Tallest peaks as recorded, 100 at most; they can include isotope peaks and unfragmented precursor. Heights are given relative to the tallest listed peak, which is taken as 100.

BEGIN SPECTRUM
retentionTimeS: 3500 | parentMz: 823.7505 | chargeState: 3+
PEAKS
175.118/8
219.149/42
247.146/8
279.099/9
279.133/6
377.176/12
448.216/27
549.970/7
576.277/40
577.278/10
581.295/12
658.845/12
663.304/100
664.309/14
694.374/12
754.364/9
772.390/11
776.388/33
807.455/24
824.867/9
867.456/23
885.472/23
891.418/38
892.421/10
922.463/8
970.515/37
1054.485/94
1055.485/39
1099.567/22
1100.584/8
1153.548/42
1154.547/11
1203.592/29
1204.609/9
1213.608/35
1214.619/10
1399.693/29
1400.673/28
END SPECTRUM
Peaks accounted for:
y1: 175.118
int(YD): 279.099
y3: 377.176
y4: 448.216
y6: 576.277
y6 13C: 577.278
y7: 663.304
y7 13C: 664.309
b8-H2O: 754.364
b8: 772.390
y8: 776.388
b9-H2O: 867.456
b9: 885.472
y9: 891.418
y9 13C: 892.421
y10: 1054.485
y10 13C: 1055.485
y11: 1153.548
y11 13C: 1154.547
b12: 1203.592
Suggested sequence: VASTENGIIFGNIVYDISGAASDR - confident
Mods: none
Calculated monoisotopic mass: 2468.2183 Da
Matched intensity: 65%
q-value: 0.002
Residues the ladder does not order: V1-I8, F10-N12, G19-A20, S22-D23

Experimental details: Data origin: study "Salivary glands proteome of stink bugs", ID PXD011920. Peptides were produced with trypsin as the protease. Measurements were performed with Q Exactive Plus as the instrument.